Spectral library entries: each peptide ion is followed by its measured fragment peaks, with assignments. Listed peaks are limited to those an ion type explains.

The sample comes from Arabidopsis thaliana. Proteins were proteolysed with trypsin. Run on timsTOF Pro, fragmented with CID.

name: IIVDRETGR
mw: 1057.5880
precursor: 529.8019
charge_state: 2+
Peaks
pic 618.341 / 38 <y5>; pic 716.341 / 52 <y6-NH3>; pic 815.412 / 100 <y7-NH3>; pic 832.436 / 17 <y7>; pic 884.492 / 25 <b8>
pic 928.499 / 38 <y8-NH3>; pic 945.523 / 20 <y8>
Reliability: confident

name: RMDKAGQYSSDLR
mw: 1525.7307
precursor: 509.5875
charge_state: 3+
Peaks
pic 288.207 / 59 <y2>; pic 292.659 / 26 <b5-H2O++>; pic 293.147 / 13 <b5-NH3++>; pic 386.159 / 13 <b3-NH3>; pic 403.182 / 92 <b3>
pic 490.269 / 62 <y4>; pic 531.282 / 41 <b4>; pic 577.303 / 91 <y5>; pic 659.339 / 27 <b6>; pic 685.833 / 21 <y12++>
pic 740.368 / 100 <y6>; pic 787.405 / 51 <b7>; pic 1239.554 / 78 <b11>
Reliability: confident